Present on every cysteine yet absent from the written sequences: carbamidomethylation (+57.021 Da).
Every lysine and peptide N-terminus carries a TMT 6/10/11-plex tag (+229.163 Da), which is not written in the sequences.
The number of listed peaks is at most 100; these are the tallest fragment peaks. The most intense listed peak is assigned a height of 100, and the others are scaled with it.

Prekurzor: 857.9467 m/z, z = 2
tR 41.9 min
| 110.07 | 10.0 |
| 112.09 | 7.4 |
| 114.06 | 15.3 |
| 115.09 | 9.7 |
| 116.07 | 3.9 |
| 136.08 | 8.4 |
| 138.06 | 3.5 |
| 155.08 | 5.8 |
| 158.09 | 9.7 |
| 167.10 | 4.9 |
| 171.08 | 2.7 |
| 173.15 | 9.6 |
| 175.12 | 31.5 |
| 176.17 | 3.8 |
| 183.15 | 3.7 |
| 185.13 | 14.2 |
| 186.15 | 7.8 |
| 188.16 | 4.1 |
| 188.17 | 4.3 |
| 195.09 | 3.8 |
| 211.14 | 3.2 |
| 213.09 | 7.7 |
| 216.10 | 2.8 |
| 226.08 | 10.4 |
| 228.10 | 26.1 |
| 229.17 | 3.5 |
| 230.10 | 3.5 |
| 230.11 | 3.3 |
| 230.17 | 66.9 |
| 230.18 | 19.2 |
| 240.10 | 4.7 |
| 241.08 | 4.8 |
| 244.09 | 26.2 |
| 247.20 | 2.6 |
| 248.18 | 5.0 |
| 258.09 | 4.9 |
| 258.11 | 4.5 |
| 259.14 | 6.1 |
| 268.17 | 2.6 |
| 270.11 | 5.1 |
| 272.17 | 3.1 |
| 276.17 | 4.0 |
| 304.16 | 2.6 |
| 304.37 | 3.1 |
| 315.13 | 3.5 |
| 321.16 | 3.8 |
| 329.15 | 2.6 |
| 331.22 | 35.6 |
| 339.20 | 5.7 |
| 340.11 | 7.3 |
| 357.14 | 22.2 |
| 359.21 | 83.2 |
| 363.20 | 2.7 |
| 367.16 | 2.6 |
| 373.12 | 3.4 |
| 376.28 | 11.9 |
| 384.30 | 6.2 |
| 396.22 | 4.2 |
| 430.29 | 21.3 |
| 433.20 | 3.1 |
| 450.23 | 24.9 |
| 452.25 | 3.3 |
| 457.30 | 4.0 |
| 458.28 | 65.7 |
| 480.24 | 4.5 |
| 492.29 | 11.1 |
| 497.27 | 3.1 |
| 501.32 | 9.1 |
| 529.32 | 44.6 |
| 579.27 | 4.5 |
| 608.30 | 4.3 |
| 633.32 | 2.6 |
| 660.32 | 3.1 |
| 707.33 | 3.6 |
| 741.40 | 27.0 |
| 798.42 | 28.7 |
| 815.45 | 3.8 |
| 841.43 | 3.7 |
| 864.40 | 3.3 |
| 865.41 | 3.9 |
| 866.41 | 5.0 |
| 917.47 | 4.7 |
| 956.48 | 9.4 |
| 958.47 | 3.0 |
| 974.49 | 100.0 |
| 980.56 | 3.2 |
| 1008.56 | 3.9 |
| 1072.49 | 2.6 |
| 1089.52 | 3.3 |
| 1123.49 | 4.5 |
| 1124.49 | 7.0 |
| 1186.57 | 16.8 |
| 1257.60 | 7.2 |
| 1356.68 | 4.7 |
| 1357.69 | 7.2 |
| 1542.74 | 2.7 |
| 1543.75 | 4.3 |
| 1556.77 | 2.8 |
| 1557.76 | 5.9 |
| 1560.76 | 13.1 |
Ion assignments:
m/z 112.09: immonium R-NH3
m/z 155.08: internal GP
m/z 158.09: y1-NH3
m/z 175.12: y1
m/z 183.15: internal PL-CO
m/z 211.14: internal PL
m/z 213.09: internal PD
m/z 230.11: internal QE-CO
m/z 230.17: tag ion
m/z 240.10: internal QE-H2O
m/z 258.11: internal QE
m/z 259.14: y2-NH3
m/z 268.17: internal VAP
m/z 270.11: internal PDG
m/z 276.17: y2
m/z 331.22: a1
m/z 339.20: internal PLQ
m/z 359.21: b1
m/z 363.20: y3
m/z 367.16: internal PDGP
m/z 396.22: internal GPLQ
m/z 430.29: a2
m/z 433.20: y4-NH3
m/z 450.23: y4
m/z 458.28: b2
m/z 480.24: internal PDGPL
m/z 501.32: a3
m/z 529.32: b3
m/z 579.27: y5
m/z 608.30: internal PDGPLQ
m/z 707.33: y6
m/z 741.40: b5
m/z 798.42: b6
m/z 917.47: y8
m/z 956.48: y9-H2O
m/z 974.49: y9
m/z 980.56: a8
m/z 1008.56: b8
m/z 1072.49: y10-NH3
m/z 1089.52: y10
m/z 1186.57: y11
m/z 1257.60: y12
m/z 1356.68: y13
m/z 1357.69: y13 iso1
Peptide: EVAPDGPLQESSTR
Probability correct: 99%
Error: +3.0 ppm; Matched intensity: 65%; Bonds covered: 12 of 13; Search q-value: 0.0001; Species: Homo sapiens; Observed mass: 1713.879 Da

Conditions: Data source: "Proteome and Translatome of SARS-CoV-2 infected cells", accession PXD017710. The sample was obtained from Homo sapiens. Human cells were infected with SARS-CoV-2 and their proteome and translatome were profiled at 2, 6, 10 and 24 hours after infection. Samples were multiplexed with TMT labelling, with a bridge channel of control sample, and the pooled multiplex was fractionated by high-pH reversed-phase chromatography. Sample conditions: run type: fraction series; material: cells; fraction: 1. Protein cleavage by trypsin. Instrument and fragmentation method: Q Exactive HF, HCD.